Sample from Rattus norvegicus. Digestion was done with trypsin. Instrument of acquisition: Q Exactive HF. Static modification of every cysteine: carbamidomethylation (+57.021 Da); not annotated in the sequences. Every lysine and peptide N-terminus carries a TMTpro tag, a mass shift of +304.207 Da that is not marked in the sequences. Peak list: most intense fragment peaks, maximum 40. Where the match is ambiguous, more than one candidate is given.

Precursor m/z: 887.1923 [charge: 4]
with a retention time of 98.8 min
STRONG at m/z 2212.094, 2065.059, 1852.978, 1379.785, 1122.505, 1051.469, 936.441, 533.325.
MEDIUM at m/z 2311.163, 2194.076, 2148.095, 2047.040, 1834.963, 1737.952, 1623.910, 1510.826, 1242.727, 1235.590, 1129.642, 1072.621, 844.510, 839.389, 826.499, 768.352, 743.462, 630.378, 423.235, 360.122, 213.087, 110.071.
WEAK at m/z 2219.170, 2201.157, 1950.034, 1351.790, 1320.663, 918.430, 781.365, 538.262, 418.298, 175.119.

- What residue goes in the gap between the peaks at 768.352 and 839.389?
  The peaks are 71.037 apart, matching alanine (A) with residue mass 71.037.

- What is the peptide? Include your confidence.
  IDPLTLDGLHMLNDPDM[Oxidation]VLADPATEDTFR
Confidence: 99%

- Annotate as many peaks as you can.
  936.441 [y8], 1852.978 [b14], 2065.059 [b16], 1122.505 [y10], 2212.094 [b17], 533.325 [b2], 1379.785 [b10], 1051.469 [y9], 1623.910 [b12], 1737.952 [b13], 1510.826 [b11], 1235.590 [y11], 360.122 [internal PDM[Oxidation]], 1834.963 [b14-18], 2047.040 [b16-18], 1242.727 [b9], 743.462 [b4], 768.352 [y6], 1072.621 [b7], 213.087 [internal DP], 839.389 [y7], 844.510 [b5], 630.378 [b3], 423.235 [y3], 826.499 [b5-18], 2148.095 [b17-64], 110.071 [imm. H], 2194.076 [b17-18], 1129.642 [b8], 2311.163 [b18], 418.298 [b1], 538.262 [y4], 1950.034 [b15], 1351.790 [a10], 175.119 [y1], 918.430 [y8-18]

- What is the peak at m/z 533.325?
  You are looking at b2 at m/z 533.325, which corresponds to the first 2 residues (ID), charge 1+.

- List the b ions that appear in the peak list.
  b1, b2, b3, b4, b5, b7, b8, b9, b10, b11, b12, b13, b14, b15, b16, b17 and b18.

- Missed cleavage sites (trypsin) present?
  Zero missed sites.